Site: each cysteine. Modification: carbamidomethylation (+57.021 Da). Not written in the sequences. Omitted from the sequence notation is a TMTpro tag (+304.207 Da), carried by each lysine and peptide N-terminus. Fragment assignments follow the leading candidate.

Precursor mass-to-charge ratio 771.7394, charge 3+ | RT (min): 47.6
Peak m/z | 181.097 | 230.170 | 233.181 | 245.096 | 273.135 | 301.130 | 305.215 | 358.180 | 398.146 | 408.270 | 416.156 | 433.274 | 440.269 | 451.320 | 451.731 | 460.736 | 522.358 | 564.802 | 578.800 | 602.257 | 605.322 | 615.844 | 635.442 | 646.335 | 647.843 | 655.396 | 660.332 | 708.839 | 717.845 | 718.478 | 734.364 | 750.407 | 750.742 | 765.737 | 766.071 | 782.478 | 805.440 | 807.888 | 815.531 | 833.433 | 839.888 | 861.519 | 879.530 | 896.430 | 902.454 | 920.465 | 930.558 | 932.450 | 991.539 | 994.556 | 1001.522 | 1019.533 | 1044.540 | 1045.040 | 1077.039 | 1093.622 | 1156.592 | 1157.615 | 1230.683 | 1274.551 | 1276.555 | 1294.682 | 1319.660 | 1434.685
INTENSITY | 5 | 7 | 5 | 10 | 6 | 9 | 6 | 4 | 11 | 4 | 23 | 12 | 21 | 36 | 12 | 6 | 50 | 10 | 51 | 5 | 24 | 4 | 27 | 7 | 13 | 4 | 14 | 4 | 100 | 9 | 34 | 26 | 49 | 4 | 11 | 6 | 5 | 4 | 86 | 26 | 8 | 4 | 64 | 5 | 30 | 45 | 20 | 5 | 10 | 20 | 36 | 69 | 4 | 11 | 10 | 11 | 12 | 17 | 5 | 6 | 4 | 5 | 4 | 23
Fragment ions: [(451.320, "y1"), (522.358, "y2"), (635.442, "y3"), (782.478, "y4"), (879.530, "y5"), (440.269, "y5 2+"), (994.556, "y6"), (1157.615, "y7"), (1294.682, "y8"), (647.843, "y8 2+"), (433.274, "b1"), (605.322, "b3"), (734.364, "b4"), (833.433, "b5"), (920.465, "b6"), (1019.533, "b7"), (1156.592, "b8"), (578.800, "b8 2+"), (1319.660, "b9"), (660.332, "b9 2+"), (1434.685, "b10"), (717.845, "b10 2+"), (839.888, "b12 2+"), (896.430, "b13 2+"), (718.478, "y4-CH4SO"), (815.531, "y5-CH4SO"), (408.270, "y5-CH4SO 2+"), (930.558, "y6-CH4SO"), (1093.622, "y7-CH4SO"), (1230.683, "y8-CH4SO"), (615.844, "y8-CH4SO 2+"), (902.454, "b6-H2O"), (1001.522, "b7-H2O"), (708.839, "b10-H2O 2+"), (805.440, "a5"), (991.539, "a7"), (750.407, "p-CH4SO 3+"), (765.737, "p-H2O 3+"), (766.071, "p-NH3 3+"), (245.096, "internal PM(+15.99)"), (273.135, "internal HY-CO"), (301.130, "internal HY"), (358.180, "internal PM(+15.99)I"), (416.156, "internal HYD"), (305.215, "whole tag"), (750.742, "p-CH4SO 3+ 13C")]
Candidate: QGDEVSVHYDPM(+15.99)IAK (prob. 99%)
PTMs: oxidation on M12; Formula: C89[13C]14H163N21[15N]4O32S; Calculated mass: 2312.1968 Da; Mass error: -0.2 ppm; Intensity explained: 90%; Species: Mus musculus; Observed mass: 2312.196 Da; Residues whose order the peaks leave open: G2-D3

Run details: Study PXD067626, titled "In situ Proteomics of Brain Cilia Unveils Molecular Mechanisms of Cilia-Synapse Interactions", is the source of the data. Taxon: Mus musculus. Sample details: extract: streptavidin-enriched biotinylated proteins; fraction: fraction 5. The sample was digested using trypsin. Fragmentation type: HCD.